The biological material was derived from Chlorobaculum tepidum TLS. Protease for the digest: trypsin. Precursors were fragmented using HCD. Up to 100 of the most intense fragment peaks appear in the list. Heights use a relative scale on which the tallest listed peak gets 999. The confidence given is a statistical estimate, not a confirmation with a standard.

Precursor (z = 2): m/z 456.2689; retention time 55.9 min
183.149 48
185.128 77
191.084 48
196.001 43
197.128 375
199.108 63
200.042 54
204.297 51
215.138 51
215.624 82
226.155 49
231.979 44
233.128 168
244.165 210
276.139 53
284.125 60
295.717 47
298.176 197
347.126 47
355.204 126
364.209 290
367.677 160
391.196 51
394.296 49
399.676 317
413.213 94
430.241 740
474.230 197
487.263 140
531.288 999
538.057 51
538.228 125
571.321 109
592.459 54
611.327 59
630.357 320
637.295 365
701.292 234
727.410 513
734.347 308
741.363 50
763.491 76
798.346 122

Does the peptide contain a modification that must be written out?
None.

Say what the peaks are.
  430.241 y4
  215.624 y4^2
  531.288 y5 +T
  630.357 y6 +V
  727.410 y7 +P
  364.209 y7^2
  185.128 b2 +LA
  413.213 y4-NH3
  355.204 y7-H2O^2
  197.128 int PV
  199.108 int TP
  298.176 int PVT

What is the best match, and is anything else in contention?
LAPVTPGTR
Estimated probability: 99%
Looks chimeric with: IPYM[Oxidation]TDR [z=2] - y3 391.196, y4 538.228, y5 701.292, y6 798.346